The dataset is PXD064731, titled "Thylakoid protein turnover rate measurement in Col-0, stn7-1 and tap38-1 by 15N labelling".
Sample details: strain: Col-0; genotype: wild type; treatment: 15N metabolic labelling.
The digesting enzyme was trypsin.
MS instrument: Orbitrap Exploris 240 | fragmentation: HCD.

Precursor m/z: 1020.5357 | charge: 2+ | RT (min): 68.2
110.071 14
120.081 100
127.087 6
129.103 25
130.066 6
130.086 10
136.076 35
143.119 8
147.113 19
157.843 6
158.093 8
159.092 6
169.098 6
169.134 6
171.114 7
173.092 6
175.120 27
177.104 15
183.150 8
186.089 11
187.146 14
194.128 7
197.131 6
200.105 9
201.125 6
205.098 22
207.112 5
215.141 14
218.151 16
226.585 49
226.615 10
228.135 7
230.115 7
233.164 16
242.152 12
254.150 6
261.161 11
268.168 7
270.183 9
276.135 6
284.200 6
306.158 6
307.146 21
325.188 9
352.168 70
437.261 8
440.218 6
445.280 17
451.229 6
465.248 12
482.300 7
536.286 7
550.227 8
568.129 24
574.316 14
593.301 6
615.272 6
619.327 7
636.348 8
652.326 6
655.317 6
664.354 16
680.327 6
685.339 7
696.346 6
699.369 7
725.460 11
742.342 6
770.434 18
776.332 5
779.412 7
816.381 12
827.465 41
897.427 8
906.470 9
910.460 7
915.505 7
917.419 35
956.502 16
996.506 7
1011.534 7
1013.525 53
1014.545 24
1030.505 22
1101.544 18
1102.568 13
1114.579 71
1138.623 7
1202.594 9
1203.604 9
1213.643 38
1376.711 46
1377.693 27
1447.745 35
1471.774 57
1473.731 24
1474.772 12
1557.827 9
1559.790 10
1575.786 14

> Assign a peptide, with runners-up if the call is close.
GFFIQAYVTGEGPVENLAK, probability 0.99

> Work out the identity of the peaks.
[(147.11, "y1+ +K"), (218.15, "y2+ +A"), (445.28, "y4+ +NL"), (574.32, "y5+ +E"), (770.43, "y7+ +PV"), (827.47, "y8+ +G"), (956.50, "y9+ +E"), (1013.53, "y10+ +G"), (1114.58, "y11+ +T"), (1213.64, "y12+ +V"), (1376.71, "y13+ +Y"), (1447.75, "y14+ +A"), (1575.79, "y15+ +Q"), (205.10, "b2+ +GF"), (352.17, "b3+ +F"), (465.25, "b4+ +I"), (593.30, "b5+ +Q"), (664.35, "b6+ +A"), (129.10, "y1-H2O+"), (130.09, "y1-NH3+"), (201.13, "y2-NH3+"), (996.51, "y10-NH3+"), (779.41, "y15-H2O++"), (177.10, "a2+"), (636.35, "a6+"), (1011.53, "parent-H2O++"), (169.13, "internal-PV-CO"), (197.13, "internal-PV"), (200.11, "internal-QA"), (228.14, "internal-NL"), (233.16, "internal-FI-CO"), (242.15, "internal-IQ"), (254.15, "internal-GPV"), (261.16, "internal-FI"), (440.22, "internal-PVEN"), (536.29, "internal-FFIQ"), (120.08, "imm F"), (136.08, "imm Y")]

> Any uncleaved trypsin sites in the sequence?
No.

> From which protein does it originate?
Chlorophyll a-b binding protein CP26, chloroplastic (LHCB5, Q9XF89), residues 238 to 256 (other genes whose proteins hold it: 2).